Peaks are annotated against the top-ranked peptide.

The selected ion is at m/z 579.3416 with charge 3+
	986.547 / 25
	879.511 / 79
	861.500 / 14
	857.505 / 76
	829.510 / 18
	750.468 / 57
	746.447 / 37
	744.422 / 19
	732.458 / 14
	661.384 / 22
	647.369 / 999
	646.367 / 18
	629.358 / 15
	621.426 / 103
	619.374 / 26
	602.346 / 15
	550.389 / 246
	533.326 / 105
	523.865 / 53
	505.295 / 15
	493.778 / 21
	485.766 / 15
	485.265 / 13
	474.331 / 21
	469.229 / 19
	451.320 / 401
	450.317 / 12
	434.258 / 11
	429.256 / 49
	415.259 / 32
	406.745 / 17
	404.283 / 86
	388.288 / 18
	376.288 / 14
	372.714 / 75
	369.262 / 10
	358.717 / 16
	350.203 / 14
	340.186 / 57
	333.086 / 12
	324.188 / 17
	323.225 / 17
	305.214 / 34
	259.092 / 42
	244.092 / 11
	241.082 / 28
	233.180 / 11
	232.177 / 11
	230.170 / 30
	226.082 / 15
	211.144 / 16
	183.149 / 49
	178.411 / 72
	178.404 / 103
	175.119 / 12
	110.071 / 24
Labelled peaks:
int PL-CO: 183.149
int PL: 211.144
int EN-H2O: 226.082
int EE-H2O: 241.082
int EN: 244.092
int EE: 259.092
cleaved tag: 305.214
int PLE: 340.186
a1: 376.288
b1: 404.283
y1: 451.320
int PLEE: 469.229
b2: 533.326
y2: 550.389
y8++: 602.346
a3: 619.374
y3: 621.426
b3-H2O: 629.358
b3: 647.369
y4-H2O: 732.458
b4: 744.422
y4: 750.468
a5: 829.510
b5: 857.505
y5-H2O: 861.500
y5: 879.511
b6: 986.547
ID: (+304.21)-VENPLEEAVK(+304.21), 0.99
PTMs: a TMTpro tag on the N-terminus and a TMTpro tag on K10; Molecular formula: C65[13C]14H132N14[15N]4O24; Share of listed intensity explained: 77%; Bond coverage: 9 of 9; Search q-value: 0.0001; Protein match: N-alpha-acetyltransferase 16, NatA auxiliary subunit (NAA16, Q6N069); Observed mass: 1735.003 Da; Stretches of unproven order: none

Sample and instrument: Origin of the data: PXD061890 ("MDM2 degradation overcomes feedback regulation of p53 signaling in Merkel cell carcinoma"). This one is from Homo sapiens. Peptides were produced with trypsin as the protease. Data were collected with HCD fragmentation on Orbitrap Fusion Lumos.